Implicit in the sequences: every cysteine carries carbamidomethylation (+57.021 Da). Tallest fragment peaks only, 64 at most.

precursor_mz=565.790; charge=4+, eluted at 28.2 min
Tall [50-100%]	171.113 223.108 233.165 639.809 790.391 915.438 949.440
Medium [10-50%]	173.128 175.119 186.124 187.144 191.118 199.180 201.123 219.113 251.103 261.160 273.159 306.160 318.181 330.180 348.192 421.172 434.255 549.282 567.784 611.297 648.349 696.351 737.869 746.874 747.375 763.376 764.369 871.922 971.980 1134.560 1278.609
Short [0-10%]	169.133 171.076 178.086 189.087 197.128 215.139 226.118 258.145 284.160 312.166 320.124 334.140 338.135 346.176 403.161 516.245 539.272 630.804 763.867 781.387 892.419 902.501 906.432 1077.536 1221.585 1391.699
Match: VAFLSYSTLGSGKGEDVDKMR, 99%
PTMs: none; Backbone bonds with an ion: 19 of 20; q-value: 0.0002; Observed mass: 2259.131 Da; Order not shown by the fragments: V1-A2
Assigned peaks: 223.11 internal-SY-CO, 233.17 internal-FL-CO, 790.39 y15++, 639.81 y12++, 949.44 y8+, 915.44 y17++, 171.11 b2+, 434.26 y3+, 191.12 internal-AF-CO, 696.35 y13++, 318.18 b3+, 219.11 internal-AF, 251.10 internal-SY, 261.16 internal-FL, 1278.61 y12+, 747.38 y14++ isotope, 746.87 y14++, 175.12 y1+, 186.12 internal-GK, 648.35 y5+, 549.28 y4+, 871.92 y16++, 1134.56 y10+, 763.38 y6+, 201.12 internal-LS, 330.18 internal-FLS-H2O, 187.14 internal-TL-CO, 173.13 internal-LS-CO, 611.30 y11++, 306.16 y2+, 737.87 y14-H2O++, 971.98 y18++, 348.19 internal-FLS, 567.78 y10++, 1221.59 y11+, 539.27 y9++, 781.39 y15-H2O++, 320.12 internal-SYS-H2O, 630.80 y12-H2O++, 906.43 y17-H2O++, 189.09 internal-ST, 1077.54 y9+, 1391.70 y13+, 215.14 internal-TL, 171.08 internal-ST-H2O, 892.42 y7+, 258.15 internal-LGS, 338.14 internal-SYS, 197.13 internal-TL-H2O

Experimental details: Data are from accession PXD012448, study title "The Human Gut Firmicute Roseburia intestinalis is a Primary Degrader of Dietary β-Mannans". The biological source of the sample is Roseburia intestinalis L1-82. Experimental condition: strain: L1-82; genome: PRJNA30005; medium: YCFA with 0.5% acetylated galactoglucomannan; time: mid-exponential phase. Peptides were generated by digestion with trypsin. MS/MS on Q Exactive, fragmentation by HCD.